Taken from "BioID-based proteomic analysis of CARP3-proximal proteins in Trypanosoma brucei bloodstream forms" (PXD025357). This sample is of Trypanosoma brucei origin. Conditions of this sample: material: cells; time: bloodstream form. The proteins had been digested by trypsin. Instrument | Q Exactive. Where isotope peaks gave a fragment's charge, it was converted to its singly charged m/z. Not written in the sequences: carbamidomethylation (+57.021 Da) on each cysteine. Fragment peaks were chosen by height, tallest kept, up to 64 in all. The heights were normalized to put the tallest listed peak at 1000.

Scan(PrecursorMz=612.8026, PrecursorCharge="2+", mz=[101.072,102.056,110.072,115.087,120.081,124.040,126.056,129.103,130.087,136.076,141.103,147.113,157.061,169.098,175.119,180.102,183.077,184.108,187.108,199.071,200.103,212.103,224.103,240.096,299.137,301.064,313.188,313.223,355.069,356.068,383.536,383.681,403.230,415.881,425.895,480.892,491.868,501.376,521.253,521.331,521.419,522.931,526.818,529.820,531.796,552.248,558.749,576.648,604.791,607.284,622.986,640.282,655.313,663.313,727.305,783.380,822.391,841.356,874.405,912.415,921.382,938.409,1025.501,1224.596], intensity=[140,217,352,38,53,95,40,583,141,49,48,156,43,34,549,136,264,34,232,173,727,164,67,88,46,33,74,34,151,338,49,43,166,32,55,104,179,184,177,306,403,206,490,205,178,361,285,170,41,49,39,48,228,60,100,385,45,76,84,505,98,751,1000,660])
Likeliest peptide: AQLEQHDVER
Match probability: 99%
Modifications: none | Calculated mass: 1223.5895 Da | Error: +1.0 ppm | Share of listed intensity explained: 41% | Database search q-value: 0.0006 | Organism: Trypanosoma brucei | Neutral mass: 1223.591 Da | Order not shown by the fragments: A1-Q2, H6-D7, V8-E9
Identified fragments: y1 = 175.12, y3 = 403.23, y5 = 655.31, y6 = 783.38, y7 = 912.42, y8 = 1025.50, b2 = 200.10, b3 = 313.19, y6-17^2 = 383.68, b2-17 = 183.08, parent = 1224.60, Imm-Q = 101.07, Imm-E = 102.06, Imm-H = 110.07